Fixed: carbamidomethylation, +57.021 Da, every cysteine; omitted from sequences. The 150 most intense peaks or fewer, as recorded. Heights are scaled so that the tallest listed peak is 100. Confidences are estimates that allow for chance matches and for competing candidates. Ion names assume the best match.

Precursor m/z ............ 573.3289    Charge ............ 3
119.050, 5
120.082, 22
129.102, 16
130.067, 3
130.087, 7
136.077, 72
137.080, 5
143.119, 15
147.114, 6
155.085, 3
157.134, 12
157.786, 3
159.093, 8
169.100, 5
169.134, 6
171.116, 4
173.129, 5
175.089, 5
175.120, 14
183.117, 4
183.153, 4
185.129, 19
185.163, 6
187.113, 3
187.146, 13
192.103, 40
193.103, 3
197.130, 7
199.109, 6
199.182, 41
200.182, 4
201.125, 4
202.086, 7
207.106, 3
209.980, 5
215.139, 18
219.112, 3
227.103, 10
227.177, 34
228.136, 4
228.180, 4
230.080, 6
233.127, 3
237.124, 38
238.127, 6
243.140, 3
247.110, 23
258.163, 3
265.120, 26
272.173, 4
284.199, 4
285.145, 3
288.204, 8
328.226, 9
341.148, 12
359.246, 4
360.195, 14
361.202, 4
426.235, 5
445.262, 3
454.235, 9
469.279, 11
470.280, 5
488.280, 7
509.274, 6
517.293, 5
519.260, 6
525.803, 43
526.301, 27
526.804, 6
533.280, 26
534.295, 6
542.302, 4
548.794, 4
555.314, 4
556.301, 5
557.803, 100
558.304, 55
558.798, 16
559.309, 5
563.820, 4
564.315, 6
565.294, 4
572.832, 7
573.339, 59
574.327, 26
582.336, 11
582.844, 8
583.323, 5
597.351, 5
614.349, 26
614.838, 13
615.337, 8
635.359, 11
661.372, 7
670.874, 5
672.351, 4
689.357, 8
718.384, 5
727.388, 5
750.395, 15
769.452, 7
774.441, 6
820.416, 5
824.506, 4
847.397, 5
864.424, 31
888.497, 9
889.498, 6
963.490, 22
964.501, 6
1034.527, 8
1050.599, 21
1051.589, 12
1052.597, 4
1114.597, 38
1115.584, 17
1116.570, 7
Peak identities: 129.102 (y1-H2O), 130.087 (y1-NH3), 136.077 (imm(Y)), 137.080 (imm(Y) isotope), 147.114 (y1), 237.124 (a2), 238.127 (a2 isotope), 247.110 (b2-H2O), 265.120 (b2), 328.226 (int TII), 341.148 (int PEN), 360.195 (b3-H2O), 509.274 (y8++), 519.260 (y4), 525.803 (y9-CH4SO++), 526.301 (y9-CH4SO++ isotope), 526.804 (y9-CH4SO++ 2nd isotope), 548.794 (y9-H2O++), 557.803 (y9++), 558.304 (y9++ isotope), 614.349 (y10++), 661.372 (y5), 670.874 (y11++), 769.452 (y13-NH3++), 774.441 (y6), 824.506 (y7-CH4SO), 888.497 (y7), 889.498 (y7 isotope), 1050.599 (y9-CH4SO), 1114.597 (y9)
ID: YTIIIPENLK[+14.0157]PQM[+15.9949]K
Reliability: moderate, 75%
Next best: YTIIIPENLK[+14.0157]P[+15.9949]QMK (very weak, 10%)
The doubt is over which residue is modified.
Source protein: Cytoplasmic aconitate hydratase (ACO1, P21399); Species: Homo sapiens; Measured neutral mass: 1716.965 Da

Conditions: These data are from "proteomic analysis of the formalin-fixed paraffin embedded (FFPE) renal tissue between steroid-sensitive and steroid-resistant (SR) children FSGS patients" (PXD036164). Sample: Homo sapiens. FFPE sections deparaffinized (xylene, ethanol series), lysed/reduced/alkylated at 99°C, trypsin digested, C18 desalted; EASY-nLC 1200 C18 75 min gradient on Q Exactive HF-X, DDA, HCD. Sample conditions: material: kidney biopsy, formalin-fixed paraffin-embedded; clinical group: focal segmental glomerulosclerosis (children). Protease used: trypsin. Dissociation method: HCD.